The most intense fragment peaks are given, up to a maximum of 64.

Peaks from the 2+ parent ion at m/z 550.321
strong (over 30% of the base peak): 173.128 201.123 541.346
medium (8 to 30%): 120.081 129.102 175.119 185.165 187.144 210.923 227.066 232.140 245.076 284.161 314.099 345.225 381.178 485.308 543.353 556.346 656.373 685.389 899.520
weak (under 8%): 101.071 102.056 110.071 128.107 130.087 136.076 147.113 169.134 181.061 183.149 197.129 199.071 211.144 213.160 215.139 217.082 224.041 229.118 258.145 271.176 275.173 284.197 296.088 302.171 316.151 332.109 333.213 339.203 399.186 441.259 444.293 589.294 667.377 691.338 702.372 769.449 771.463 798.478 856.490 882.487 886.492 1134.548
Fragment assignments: imm Q 101.071, imm E 102.056, y(1)-18 129.102, y(1)-17 130.087, y(1) 147.113, a(2) 173.128, b(2) 201.123, y(2)-17 258.145, y(2) 275.173, b(3)-18 284.161, b(3) 302.171, internal-PIQ 339.203, y(8)-18^2 441.259, y(4) 485.308, y(5) 556.346, y(6)-18 667.377, y(6) 685.389, y(7) 798.478, y(8)-17 882.487, y(8) 899.520
Peptide matches:
1) SITLEAPIQK (99%)
Molecular formula: C49H86N12O16
Theoretical neutral mass: 1098.6285 Da
Matched intensity: 41%
Bond coverage: 7 of 9
Source protein: Uncharacterized protein YndB (yndB, O31806)
Position in protein: 15-24
Taxon: Bacillus subtilis

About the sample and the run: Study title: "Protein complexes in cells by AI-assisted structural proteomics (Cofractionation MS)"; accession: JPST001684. Sample: Bacillus subtilis subsp. subtilis str. 168. Sample conditions: strain: 168. For digestion, trypsin was used. Data were collected on Q Exactive.